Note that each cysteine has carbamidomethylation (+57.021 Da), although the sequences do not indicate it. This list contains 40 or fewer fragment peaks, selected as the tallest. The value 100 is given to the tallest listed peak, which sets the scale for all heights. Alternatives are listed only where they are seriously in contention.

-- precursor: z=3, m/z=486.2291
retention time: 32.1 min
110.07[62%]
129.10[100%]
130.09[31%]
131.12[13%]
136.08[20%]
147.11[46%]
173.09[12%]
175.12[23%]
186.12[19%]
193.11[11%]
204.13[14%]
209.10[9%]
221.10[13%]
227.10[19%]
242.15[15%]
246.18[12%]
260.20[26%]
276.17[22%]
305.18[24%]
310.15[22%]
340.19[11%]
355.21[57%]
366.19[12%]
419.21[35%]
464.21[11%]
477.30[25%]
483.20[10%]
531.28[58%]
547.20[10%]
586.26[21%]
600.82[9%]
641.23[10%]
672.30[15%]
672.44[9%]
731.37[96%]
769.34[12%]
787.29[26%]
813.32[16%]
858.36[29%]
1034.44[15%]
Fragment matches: y1 +K = 147.11, y2 +G = 204.13, y3 +T = 305.18, y5 +PE = 531.28, y9 = 1034.44, y10^2 +H = 586.26, y12^2 +TA = 672.30, y1-H2O = 129.10, y1-NH3 = 130.09, y2-H2O = 186.12, y4-NH3^2 = 209.10, internal TAH = 310.15, imm H = 110.07
Sequences that fit:
* ITAHMQEDPETGK | almost certain, 99%
Theoretical neutral mass: 1455.6664 Da
Explained intensity: 44%
Backbone bonds with an ion: 7 of 12
Protein: NADH-ubiquinone oxidoreductase, Nqo9 subunit (Nqo9) (nuoI, D8DWN7)
Taxon: Segatella baroniae
Order not shown by the fragments: T2-A3, M5-D8, P9-E10

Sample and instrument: In terms of species, the sample is from Segatella baroniae B14. Recorded for this sample: strain: B14; material: cells; medium: M2-B. Cleaved with trypsin. MS instrument: Q Exactive HF | fragmentation: HCD.